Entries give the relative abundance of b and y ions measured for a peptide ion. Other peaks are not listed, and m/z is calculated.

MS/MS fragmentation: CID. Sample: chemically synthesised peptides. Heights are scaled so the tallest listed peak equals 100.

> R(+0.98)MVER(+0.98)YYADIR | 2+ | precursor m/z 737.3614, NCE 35
288.203 87 y2
289.133 7 b2
388.201 14 b3
403.230 53 y3
474.267 57 y4
500.731 20 b7++
517.244 9 b4
536.250 2 b8++
543.764 5 y8++
593.299 25 y9++
593.763 1 b9++
637.330 100 y5
650.306 15 b10++
658.819 26 y10++
674.329 7 b5
800.394 95 y6
837.392 9 b6
957.479 38 y7
1000.456 8 b7
1071.493 10 b8
1086.521 49 y8
1185.590 37 y9
1186.520 44 b9
1299.604 10 b10
1316.630 7 y10

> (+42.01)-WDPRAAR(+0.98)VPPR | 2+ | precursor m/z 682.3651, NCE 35
369.224 2 y3
384.230 3 y7++
510.807 100 y9++
995.506 2 b8

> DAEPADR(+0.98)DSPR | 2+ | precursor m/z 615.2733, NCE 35
187.071 5 b2
272.172 3 y2
316.114 13 b3
359.204 4 y3
436.175 6 b8++
457.720 100 y8++
474.231 5 y4
484.204 2 b5
522.241 14 y9++
599.231 3 b6
631.316 2 y5
746.343 3 y6
756.316 1 b7
817.380 2 y7
871.343 3 b8
914.433 53 y8
958.375 3 b9

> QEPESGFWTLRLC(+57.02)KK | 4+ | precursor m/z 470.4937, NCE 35
258.108 4 b2
352.715 4 y5++
355.161 3 b3
368.883 29 y8+++
409.257 11 y6++
417.906 20 y9+++
435.238 2 y3
436.913 13 y10+++
459.781 43 y7++
484.204 2 b4
541.289 85 y13+++
552.821 100 y8++
571.236 1 b5
578.287 4 b14+++
584.303 2 y14+++
626.355 21 y9++
628.257 20 b6
654.866 11 y10++
666.323 1 b11++
698.382 7 y11++
775.326 8 b7

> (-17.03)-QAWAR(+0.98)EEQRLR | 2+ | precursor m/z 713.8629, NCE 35
288.203 16 y2
351.206 11 y5++
369.156 69 b3
415.728 51 y6++
428.185 4 b7++
440.193 61 b4
444.304 3 y3
492.215 3 b8++
494.270 8 y7++
529.789 12 y8++
570.265 10 b9++
572.363 100 y4
597.278 13 b5
622.828 11 y9++
626.807 2 b10++
658.347 2 y10++
701.405 62 y5
726.321 5 b6
830.448 58 y6
855.363 6 b7
983.422 1 b8
1139.523 14 b9
1252.607 31 b10

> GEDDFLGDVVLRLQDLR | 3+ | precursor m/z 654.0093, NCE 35
187.071 1 b2
288.203 25 y2
302.098 2 b3
400.741 5 y6++
403.230 4 y3
417.125 6 b4
457.283 8 y7++
506.817 3 y8++
531.289 4 y4
556.351 6 y9++
564.194 17 b5
613.864 11 y10++
642.375 97 y11++
644.373 14 y5
677.278 12 b6
698.917 63 y12++
715.370 2 b13++
734.299 4 b7
772.451 29 y13++
779.399 4 b14++
829.965 25 y14++
836.912 18 b15++
849.326 1 b8
887.478 100 y15++
893.455 2 b16++
913.558 1 y7
948.395 3 b9

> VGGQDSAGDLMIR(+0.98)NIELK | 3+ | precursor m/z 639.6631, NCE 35
260.197 20 y2
308.687 2 y5++
342.177 7 b4
387.229 9 y6++
389.239 24 y3
443.771 27 y7++
457.204 8 b5
502.324 11 y4
509.292 50 y8++
544.236 7 b6
565.834 24 y9++
615.273 16 b7
616.366 67 y5
623.347 23 y10++
651.311 3 b13++
651.858 1 y11++
672.295 6 b8
687.376 14 y12++
708.333 17 b14++
730.893 5 y13++
764.875 61 b15++
773.452 53 y6
787.322 26 b9
788.406 16 y14++
829.396 100 b16++
852.435 4 y15++
880.946 7 y16++
885.938 42 b17++
886.536 58 y7
900.406 63 b10
909.457 10 y17++
1017.576 38 y8
1031.446 69 b11
1130.660 14 y9
1144.530 14 b12
1301.615 5 b13

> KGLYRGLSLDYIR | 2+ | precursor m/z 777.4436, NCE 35
288.203 5 y2
299.208 5 b3
383.708 1 y6++
438.259 1 b8++
440.250 1 y7++
451.266 4 y3
462.271 20 b4
468.761 4 y8++
546.812 3 y9++
566.293 4 y4
618.372 6 b5
628.343 4 y10++
633.846 8 b11++
675.394 5 b6
679.377 4 y5
684.885 7 y11++
690.388 5 b12++
713.396 11 y12++
766.409 19 y6
788.478 2 b7
875.510 1 b8
879.493 10 y7
936.515 100 y8
1092.616 14 y9
1103.621 5 b10
1255.679 7 y10
1266.684 5 b11
1368.763 2 y11
1379.768 8 b12
1425.785 7 y12

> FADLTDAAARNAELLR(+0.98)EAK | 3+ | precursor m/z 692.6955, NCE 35
219.113 4 b2
334.140 13 b3
447.224 6 b4
522.788 1 y9++
548.271 5 b5
600.838 2 y10++
636.357 5 y11++
663.298 4 b6
671.875 13 y12++
673.820 1 b13++
707.394 9 y13++
734.336 2 b7
764.908 17 y14++
815.431 62 y15++
871.973 20 y16++
929.968 100 b17++
930.525 14 y8
965.487 11 b18++

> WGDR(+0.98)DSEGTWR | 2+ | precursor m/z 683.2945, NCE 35
244.108 3 b2
324.659 3 y5++
359.135 12 b3
359.643 2 b6++
361.198 22 y2
368.175 1 y6++
424.164 2 b7++
462.246 11 y3
504.231 3 y8++
516.220 9 b4
519.267 64 y4
561.744 13 y9++
590.255 2 y10++
596.239 3 b10++
631.247 25 b5
648.310 29 y5
718.279 3 b6
735.342 60 y6
847.322 5 b7
850.369 100 y7
904.343 3 b8
1005.391 3 b9
1007.454 9 y8
1122.481 14 y9
1179.503 12 y10
1191.470 4 b10

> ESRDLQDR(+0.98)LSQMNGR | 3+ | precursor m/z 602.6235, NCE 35
175.119 2 y1
217.082 2 b2
232.140 17 y2
301.151 1 b5++
303.145 4 y5++
346.183 37 y3
346.661 54 y6++
365.180 3 b6++
373.183 4 b3
403.203 15 y7++
422.693 4 b7++
477.224 47 y4
481.745 8 y8++
488.210 7 b4
501.236 29 b8++
539.259 17 y9++
557.778 54 b9++
605.282 2 y5
665.323 32 b11++
692.314 100 y6
717.344 1 y12++
729.353 16 b6
730.844 36 b12++
787.865 6 b13++
795.394 6 y13++
805.398 24 y7
816.376 6 b14++
838.910 2 y14++
844.380 8 b7
1001.465 8 b8
1077.511 4 y9
1114.549 9 b9
1201.581 3 b10